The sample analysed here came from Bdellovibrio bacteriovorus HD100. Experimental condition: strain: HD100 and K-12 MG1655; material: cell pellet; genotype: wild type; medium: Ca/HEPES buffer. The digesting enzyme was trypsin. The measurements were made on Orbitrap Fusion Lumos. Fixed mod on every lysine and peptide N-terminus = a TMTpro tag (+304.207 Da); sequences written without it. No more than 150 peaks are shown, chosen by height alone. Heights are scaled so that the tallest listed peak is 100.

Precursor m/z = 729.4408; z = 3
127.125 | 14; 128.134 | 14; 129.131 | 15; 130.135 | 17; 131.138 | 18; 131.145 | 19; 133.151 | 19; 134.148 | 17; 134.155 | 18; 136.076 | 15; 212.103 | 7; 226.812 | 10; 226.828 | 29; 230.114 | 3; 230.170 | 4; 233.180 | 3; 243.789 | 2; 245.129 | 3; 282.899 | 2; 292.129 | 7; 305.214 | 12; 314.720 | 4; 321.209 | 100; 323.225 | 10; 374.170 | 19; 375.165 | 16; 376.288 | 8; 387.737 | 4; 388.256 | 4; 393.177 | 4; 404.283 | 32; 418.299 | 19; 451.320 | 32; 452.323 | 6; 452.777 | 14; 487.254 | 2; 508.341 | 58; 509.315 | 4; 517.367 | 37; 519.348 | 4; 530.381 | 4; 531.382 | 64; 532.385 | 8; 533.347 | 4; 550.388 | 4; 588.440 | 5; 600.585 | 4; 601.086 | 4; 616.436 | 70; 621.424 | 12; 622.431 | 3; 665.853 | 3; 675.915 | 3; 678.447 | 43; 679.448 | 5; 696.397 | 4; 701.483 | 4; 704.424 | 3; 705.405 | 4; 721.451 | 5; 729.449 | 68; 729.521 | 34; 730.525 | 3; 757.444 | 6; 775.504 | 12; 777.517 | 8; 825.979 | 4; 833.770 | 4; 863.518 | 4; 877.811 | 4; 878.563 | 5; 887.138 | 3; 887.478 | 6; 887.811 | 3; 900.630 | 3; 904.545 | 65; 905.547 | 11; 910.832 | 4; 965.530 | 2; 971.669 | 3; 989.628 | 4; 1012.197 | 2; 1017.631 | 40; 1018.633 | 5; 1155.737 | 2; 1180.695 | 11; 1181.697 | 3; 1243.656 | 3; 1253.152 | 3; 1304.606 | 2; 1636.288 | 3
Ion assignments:
- 451.32: y1
- 508.34: y2
- 621.42: y3
- 678.45: y4
- 777.52: y5
- 878.56: y6
- 418.30: b1
- 531.38: b2
- 775.50: b4
- 904.55: b5
- 1017.63: b6
- 1180.70: b7
- 212.10: int QT-H2O
- 230.11: int QT
- 245.13: int PF
- 292.13: int YQ
- 374.17: int PFE
- 375.17: int YQT-H2O
- 393.18: int YQT
- 487.25: int IPFE
- 136.08: immonium Y
- 305.21: intact tag
- 127.13: reporter ion
- 128.13: reporter ion
- 129.13: reporter ion
- 130.14: reporter ion
- 131.14: reporter ion
- 131.15: reporter ion
- 133.15: reporter ion
- 134.15: reporter ion
- 134.16: reporter ion
- 452.32: y1 isotope
- 532.39: b2 isotope
- 622.43: y3 isotope
- 679.45: y4 isotope
- 905.55: b5 isotope
- 1018.63: b6 isotope
- 1181.70: b7 isotope
Top hit: IIPFEIYQTVGIGK (99%)
Modifications: only the fixed ones
Formula: C92[13C]14H170N18[15N]4O26
Monoisotopic mass: 2185.3008 Da
Intensity explained: 54%
Protein's organism: Bdellovibrio bacteriovorus
Measured neutral mass: 2185.301 Da